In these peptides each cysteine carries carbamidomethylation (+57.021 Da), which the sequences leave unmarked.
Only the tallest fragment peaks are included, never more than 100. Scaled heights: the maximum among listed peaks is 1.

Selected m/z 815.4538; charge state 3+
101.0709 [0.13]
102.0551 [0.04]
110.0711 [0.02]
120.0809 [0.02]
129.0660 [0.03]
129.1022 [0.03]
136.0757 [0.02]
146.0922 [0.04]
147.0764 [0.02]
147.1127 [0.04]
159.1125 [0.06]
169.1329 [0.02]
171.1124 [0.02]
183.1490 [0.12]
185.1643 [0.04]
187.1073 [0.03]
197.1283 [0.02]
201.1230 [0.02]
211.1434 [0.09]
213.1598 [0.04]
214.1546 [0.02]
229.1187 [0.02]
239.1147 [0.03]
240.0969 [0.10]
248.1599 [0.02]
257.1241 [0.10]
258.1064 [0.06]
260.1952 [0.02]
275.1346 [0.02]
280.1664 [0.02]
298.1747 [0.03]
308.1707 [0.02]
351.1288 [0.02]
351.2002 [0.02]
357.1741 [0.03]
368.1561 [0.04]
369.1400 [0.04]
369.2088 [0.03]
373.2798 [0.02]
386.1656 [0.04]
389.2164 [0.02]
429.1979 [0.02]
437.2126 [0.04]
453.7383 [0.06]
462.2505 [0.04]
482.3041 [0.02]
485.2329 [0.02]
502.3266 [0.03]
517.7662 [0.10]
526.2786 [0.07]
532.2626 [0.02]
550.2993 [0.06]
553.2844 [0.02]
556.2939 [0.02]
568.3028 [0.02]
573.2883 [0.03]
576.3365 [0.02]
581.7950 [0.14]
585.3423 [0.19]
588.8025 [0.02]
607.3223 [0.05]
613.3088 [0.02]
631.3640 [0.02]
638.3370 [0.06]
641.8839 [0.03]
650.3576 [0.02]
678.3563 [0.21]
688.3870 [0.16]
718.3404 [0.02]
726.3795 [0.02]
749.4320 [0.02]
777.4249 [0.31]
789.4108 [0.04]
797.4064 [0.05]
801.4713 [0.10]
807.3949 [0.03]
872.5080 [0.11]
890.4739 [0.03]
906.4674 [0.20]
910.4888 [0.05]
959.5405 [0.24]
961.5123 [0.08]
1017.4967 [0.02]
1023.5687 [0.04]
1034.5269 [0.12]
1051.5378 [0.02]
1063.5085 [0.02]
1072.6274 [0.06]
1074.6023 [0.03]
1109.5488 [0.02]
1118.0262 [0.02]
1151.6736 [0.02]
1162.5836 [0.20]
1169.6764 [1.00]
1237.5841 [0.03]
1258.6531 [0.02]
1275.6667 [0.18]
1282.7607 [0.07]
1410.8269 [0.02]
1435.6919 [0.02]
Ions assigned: y1 +K = 147.11; y2 +L = 260.20; y3 +I = 373.28; y4 +E = 502.33; y5 +E = 631.36; y6 +G = 688.39; y7 +I = 801.47; y8 +A = 872.51; y9 +S = 959.54; y10 +L = 1072.63; y11 +P = 1169.68; y11^2+ = 585.34; y12 +L = 1282.76; y12^2+ = 641.88; y13 +Q = 1410.83; b2 +VA = 171.11; b3 +H = 308.17; b4 +E = 437.21; b5 +L = 550.30; b6 +G = 607.32; b7 +A = 678.36; b8 +V = 777.42; b8^2+ = 389.22; b9 +E = 906.47; b9^2+ = 453.74; b10 +Q = 1034.53; b10^2+ = 517.77; b11 +Q = 1162.58; b11^2+ = 581.80; b12 +L = 1275.67; b12^2+ = 638.34; y1-H2O = 129.10; y11-H2O = 1151.67; y11-H2O^2+ = 576.34; b10-NH3 = 1017.50; b11-NH3^2+ = 573.29; b12-NH3 = 1258.65; a7 = 650.36; a8 = 749.43; GA internal = 129.07; LP-CO internal = 183.15; LS internal = 201.12; LP internal = 211.14; VE internal = 229.12; EQ-H2O internal = 240.10; QQ internal = 257.12; EQ internal = 258.11; PLS-H2O internal = 280.17; PLS internal = 298.17; VEQ internal = 357.17; EQQ-H2O internal = 368.16; EQQ internal = 386.17; IGEE internal = 429.20; VEQQ internal = 485.23; imm Q = 101.07; imm E = 102.06; imm H = 110.07
Ranked matches:
#1 VAHELGAVEQQLPLSAIGEEILK (almost certain, 99%)
Modifications: none; Molecular formula: C109H182N28O35; Calculated monoisotopic mass: 2443.3322 Da; Mass error: +3.0 ppm; Bonds covered: 21 of 22; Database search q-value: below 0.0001; Measured neutral mass: 2443.340 Da; Residues the ladder does not order: V1-A2

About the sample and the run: Digestion was done with trypsin. For these measurements the instrument was Orbitrap Exploris 480 and fragmentation was done by HCD.